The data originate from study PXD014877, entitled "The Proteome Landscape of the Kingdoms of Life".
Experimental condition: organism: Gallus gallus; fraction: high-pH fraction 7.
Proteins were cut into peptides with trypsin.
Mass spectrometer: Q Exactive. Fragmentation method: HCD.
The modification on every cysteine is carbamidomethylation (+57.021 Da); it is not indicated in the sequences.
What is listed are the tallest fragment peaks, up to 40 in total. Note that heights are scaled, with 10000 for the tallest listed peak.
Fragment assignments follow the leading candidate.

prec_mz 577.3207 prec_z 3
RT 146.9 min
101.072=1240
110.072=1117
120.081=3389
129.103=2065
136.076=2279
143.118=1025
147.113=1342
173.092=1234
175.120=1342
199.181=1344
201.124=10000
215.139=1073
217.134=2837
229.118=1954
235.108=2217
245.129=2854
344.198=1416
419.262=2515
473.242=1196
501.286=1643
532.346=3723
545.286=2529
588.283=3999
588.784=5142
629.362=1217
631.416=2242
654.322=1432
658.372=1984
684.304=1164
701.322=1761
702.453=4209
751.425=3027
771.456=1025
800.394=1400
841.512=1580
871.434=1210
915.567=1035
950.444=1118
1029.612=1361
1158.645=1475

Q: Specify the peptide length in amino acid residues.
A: It contains 17 residues.

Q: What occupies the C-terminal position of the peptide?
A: Residue: lysine (K).

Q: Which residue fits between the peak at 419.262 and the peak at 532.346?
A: With a residue mass of 113.084, leucine or isoleucine (L/I) matches the gap of 113.084.

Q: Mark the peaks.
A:
* 147.113 = y1+
* 419.262 = y4+
* 532.346 = y5+
* 631.416 = y6+
* 702.453 = y7+
* 915.567 = y10+
* 1029.612 = y11+
* 1158.645 = y12+
* 629.362 = y13++
* 751.425 = y15++
* 501.286 = y15+++
* 229.118 = b2+
* 473.242 = b4+
* 129.103 = y1-H2O+
* 841.512 = y9-NH3+
* 201.124 = a2+
* 217.134 = internal-PF-CO
* 245.129 = internal-PF
* 344.198 = internal-PFV
* 120.081 = imm F

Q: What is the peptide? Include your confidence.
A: DLPFVENGGVAVLSGKK
Certainty: 0.99
Could also be: n/a